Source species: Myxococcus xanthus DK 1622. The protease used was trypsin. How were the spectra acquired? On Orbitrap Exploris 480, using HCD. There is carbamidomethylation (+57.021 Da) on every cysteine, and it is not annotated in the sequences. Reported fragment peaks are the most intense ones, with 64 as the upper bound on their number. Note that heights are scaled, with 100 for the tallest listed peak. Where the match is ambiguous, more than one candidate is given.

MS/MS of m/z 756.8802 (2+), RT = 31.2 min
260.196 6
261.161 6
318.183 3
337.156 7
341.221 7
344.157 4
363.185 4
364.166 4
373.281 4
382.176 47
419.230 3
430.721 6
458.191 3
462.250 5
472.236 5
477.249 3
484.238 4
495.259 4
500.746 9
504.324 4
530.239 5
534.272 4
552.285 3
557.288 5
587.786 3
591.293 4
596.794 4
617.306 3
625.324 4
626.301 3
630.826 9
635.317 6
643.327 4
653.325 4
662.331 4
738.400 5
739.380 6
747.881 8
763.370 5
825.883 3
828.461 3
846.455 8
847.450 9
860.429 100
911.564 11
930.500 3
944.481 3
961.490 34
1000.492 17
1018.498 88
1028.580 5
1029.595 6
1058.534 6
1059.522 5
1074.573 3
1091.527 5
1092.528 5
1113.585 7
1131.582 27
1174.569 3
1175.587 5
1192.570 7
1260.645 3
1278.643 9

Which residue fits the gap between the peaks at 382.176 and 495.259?
The gap is 113.083, which matches leucine or isoleucine (L/I), residue mass 113.084.

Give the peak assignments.
ion	m/z
int(FL)	261.161
int(FLG)	318.183
y3	363.185
b3-H2O	364.166
b3	382.176
int(FLGT)	419.230
y8(2+)	430.721
y4	462.250
y9-H2O(2+)	472.236
b4-H2O	477.249
b4	495.259
y10-H2O(2+)	500.746
b5-H2O	534.272
b5	552.285
y11-H2O(2+)	557.288
y5	591.293
y12-H2O(2+)	630.826
b6-H2O	635.317
b6	653.325
y6	662.331
p-H2O(2+)	747.881
y7	763.370
y8	860.429
y9	961.490
y10-H2O	1000.492
y10	1018.498
y11-H2O	1113.585
y11	1131.582
y12-H2O	1260.645
y12	1278.643

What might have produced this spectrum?
1) SFFLGTPTAEVMGR (confident)

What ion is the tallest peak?
The ion y8 accounts for m/z 860.429: the last 8 residues (PTAEVMGR), charge 1+.

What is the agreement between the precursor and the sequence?
The calculated value is m/z 756.8794, and the resulting error is +1.1 ppm.